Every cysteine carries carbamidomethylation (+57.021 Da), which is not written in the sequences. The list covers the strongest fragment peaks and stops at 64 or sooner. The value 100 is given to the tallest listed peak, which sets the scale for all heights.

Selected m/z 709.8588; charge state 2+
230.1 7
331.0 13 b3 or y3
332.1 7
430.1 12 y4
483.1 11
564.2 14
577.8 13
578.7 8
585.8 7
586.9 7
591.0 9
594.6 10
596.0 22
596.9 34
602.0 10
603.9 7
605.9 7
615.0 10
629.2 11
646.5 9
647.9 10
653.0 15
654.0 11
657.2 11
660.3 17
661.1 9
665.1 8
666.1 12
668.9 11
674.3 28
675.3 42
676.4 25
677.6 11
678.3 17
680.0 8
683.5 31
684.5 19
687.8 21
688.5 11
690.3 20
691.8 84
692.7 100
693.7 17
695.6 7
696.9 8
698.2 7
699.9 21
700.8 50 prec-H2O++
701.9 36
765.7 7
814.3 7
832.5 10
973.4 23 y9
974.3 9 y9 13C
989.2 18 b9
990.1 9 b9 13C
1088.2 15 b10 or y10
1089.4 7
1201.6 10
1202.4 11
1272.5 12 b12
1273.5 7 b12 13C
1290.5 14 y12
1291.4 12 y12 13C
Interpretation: KSDDNSNLDVLAK
Confidence: probable, 90%
Modifications: none
Chemical formula: C58H99N17O24
Theoretical neutral mass: 1417.7049 Da
Intensity explained: 18%
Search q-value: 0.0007
From protein: Uncharacterized protein (A0A220K8L1)
Location: 151-163

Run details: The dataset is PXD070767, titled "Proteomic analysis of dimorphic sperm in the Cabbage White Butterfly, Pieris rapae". Taxonomy: Pieris rapae rapae. Enzymatic digestion was performed using trypsin. Spectra were recorded on Orbitrap Fusion Lumos using CID fragmentation. Fragment m/z values are accurate only to about 0.5.